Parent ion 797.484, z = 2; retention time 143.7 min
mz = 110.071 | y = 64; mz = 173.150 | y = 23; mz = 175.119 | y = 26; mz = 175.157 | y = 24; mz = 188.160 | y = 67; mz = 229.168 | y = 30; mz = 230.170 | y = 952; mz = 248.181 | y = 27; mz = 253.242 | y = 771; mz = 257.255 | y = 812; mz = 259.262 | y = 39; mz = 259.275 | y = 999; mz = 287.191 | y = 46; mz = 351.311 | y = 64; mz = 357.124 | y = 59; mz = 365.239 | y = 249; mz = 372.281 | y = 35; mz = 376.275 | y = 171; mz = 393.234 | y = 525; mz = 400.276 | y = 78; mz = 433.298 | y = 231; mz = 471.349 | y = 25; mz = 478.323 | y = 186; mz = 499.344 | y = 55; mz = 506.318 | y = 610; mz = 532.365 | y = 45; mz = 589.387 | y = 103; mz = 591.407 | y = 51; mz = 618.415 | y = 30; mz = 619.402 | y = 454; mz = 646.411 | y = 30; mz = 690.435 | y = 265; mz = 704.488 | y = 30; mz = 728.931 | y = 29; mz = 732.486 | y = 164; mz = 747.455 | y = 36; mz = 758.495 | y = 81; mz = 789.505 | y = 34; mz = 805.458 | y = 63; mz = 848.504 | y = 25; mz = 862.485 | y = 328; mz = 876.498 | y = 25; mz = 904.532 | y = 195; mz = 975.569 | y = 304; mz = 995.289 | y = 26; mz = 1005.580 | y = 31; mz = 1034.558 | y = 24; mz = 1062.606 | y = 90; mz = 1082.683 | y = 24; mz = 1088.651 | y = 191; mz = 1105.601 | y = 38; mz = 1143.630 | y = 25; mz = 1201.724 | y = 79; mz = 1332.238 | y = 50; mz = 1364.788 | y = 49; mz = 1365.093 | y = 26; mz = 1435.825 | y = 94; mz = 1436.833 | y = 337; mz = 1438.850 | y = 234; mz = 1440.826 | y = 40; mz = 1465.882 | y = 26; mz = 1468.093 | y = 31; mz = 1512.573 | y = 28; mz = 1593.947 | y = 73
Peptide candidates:
1. [TMT6plex]-YLLITDNVGK[TMT6plex] - 60%
2. [TMT6plex]-YLLTIDNVGK[TMT6plex] - 15%
The peaks leave doubt about the order of one residue pair.
Precursor neutral mass: 1592.953 Da
Peaks accounted for (first sequence): tag ion (230.170), a1 (365.239), y1 (376.275), b1 (393.234), y2 (433.298), a2 (478.323), b2 (506.318), y3 (532.365), a3 (591.407), b3 (619.402), y4 (646.411), a4 (704.488), b4 (732.486), y6 (862.485), y7 (975.569), b7 (1062.606), y8 (1088.651)

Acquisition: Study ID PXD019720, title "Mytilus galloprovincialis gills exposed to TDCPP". Source species: Mytilus galloprovincialis. Recorded for this sample: run type: fraction series; material: gills; mixed conditions: control, solvent control (acetone) and TDCPP 10 µg/L at 7 and 28 days; extract: high pH reversed-phase peptide fraction; fraction: fraction 6. Protease used: trypsin. Which instrument? LTQ Orbitrap Elite.